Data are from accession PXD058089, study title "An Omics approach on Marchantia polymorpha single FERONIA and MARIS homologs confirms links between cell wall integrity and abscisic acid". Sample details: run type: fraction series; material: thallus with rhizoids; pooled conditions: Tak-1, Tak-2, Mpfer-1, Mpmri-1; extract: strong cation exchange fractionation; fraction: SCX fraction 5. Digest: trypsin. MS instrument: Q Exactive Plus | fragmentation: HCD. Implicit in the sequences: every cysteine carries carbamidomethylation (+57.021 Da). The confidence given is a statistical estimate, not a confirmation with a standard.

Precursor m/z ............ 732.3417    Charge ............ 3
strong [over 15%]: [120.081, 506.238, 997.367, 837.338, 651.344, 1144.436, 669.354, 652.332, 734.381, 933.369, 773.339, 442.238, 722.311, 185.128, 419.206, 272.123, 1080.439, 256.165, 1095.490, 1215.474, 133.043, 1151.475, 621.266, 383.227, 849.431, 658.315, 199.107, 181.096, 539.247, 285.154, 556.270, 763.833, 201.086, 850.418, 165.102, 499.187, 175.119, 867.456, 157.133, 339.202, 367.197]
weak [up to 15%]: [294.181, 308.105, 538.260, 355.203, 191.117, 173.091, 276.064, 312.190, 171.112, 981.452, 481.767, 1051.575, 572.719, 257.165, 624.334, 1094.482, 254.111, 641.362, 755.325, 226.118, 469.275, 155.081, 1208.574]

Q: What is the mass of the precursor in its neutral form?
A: Multiplying (m/z − 1.00728) by 3 gives a neutral mass of 2194.003 Da.

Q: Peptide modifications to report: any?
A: Yes, this peptide carries oxidation on M19.

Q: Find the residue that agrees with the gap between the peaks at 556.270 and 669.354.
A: The observed gap, 113.084, agrees with the residue mass of leucine or isoleucine (L/I), 113.084.

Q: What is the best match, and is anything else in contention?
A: EAALGNIPTIAFCDTDSPM[+15.9949]R
Chance of being right: 0.99

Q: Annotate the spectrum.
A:
- y1+, 175.119
- y3+, 419.206
- y4+, 506.238
- y5+, 621.266
- y6+, 722.311
- y7+, 837.338
- y8+, 997.367
- y8++, 499.187
- y9+, 1144.436
- y9++, 572.719
- y10+, 1215.474
- y13++, 763.833
- b2+, 201.086
- b3+, 272.123
- b6+, 556.270
- b7+, 669.354
- b9+, 867.456
- b11+, 1051.575
- y4-CH4SO+, 442.238
- y6-CH4SO+, 658.315
- y7-CH4SO+, 773.339
- y8-CH4SO+, 933.369
- y9-CH4SO+, 1080.439
- y10-CH4SO+, 1151.475
- y13-NH3++, 755.325
- b3-H2O+, 254.111
- b4-H2O+, 367.197
- b6-H2O+, 538.260
- b6-NH3+, 539.247
- b7-H2O+, 651.344
- b7-NH3+, 652.332
- a2+, 173.091
- a7+, 641.362
- int. AL-CO, 157.133
- int. LG, 171.112
- int. PT-H2O, 181.096
- int. AL, 185.128
- int. PT, 199.107
- int. AAL, 256.165
- int. CD, 276.064
- int. LGN, 285.154
- int. IPT-H2O, 294.181
- int. FC, 308.105
- int. IPT, 312.190
- int. PTIA, 383.227
- imm F, 120.081
- imm C(cam), 133.043

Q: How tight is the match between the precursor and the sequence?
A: m/z (calc) = 732.3418; error = -0.1 ppm.